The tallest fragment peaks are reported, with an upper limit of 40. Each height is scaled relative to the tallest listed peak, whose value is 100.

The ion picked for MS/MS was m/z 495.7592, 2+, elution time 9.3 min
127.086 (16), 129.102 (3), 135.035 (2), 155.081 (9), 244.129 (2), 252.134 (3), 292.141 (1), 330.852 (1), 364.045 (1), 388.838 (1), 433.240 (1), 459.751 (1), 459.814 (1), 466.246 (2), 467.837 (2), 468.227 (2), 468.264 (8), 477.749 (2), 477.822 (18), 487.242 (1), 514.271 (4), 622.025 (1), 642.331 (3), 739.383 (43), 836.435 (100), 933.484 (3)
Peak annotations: 244.129 = y_2 +PQ; 514.271 = y_5 +GGR; 642.331 = y_6 +Q; 739.383 = y_7 +P; 836.435 = y_8 +P; 933.484 = y_9 +P; 155.081 = b_2 +GP; 252.134 = b_3 +P; 127.086 = a_2; 487.242 = prec-NH3^2
Best match: GPPPQGGRPQ - 99%
PTMs: none; Theoretical neutral mass: 989.5043 Da; Matched intensity: 80%; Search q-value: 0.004; Protein: Salivary acidic proline-rich phosphoprotein 1/2 (PRH1, P02810); Neutral mass: 989.504 Da; Order not fixed by the main ion series: G6-R8, P9-Q10

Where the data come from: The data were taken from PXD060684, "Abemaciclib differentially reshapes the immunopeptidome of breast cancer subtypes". The material is from Homo sapiens. The analysis was done without digesting the sample with a protease. The mass spectrometer was LTQ FT.